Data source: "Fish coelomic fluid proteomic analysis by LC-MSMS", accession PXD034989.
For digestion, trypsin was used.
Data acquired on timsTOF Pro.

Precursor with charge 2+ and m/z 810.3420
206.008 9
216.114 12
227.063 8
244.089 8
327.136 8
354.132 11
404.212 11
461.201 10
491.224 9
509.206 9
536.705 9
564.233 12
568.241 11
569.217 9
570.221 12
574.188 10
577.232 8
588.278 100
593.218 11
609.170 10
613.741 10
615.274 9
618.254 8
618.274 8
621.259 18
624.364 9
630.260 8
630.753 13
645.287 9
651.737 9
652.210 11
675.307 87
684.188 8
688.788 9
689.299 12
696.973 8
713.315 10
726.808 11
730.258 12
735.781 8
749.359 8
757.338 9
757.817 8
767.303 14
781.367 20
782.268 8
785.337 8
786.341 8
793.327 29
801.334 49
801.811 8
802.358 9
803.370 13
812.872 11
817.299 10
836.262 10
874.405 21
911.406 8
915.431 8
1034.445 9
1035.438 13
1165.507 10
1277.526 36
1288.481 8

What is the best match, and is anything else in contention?
1. QDVNEC(+57.02)AQSPSPC(+57.02)K (99%)

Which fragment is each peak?
227.063 b2-NH3, 244.089 b2, 491.224 y4, 509.206 y9-NH3 2+, 568.241 b5-H2O, 569.217 b5-NH3, 588.278 y5, 630.260 y11-H2O 2+, 630.753 y11-NH3 2+, 675.307 y6, 688.788 y12 2+, 786.341 y7-NH3, 801.334 prec-H2O 2+, 801.811 prec-NH3 2+, 803.370 y7, 817.299 b7, 874.405 y8, 1034.445 y9, 1277.526 y11

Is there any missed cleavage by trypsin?
The peptide contains none.

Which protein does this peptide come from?
Neurogenic locus notch homolog protein 1 (notch1b, A0A6P6K6H9, Carassius auratus), residues 173 to 186; it is shared, with other genes numbering 22.

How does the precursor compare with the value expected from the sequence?
The calculated m/z equals 810.3431; accordingly, the error equals -1.3 ppm.

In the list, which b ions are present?
b2 and b7.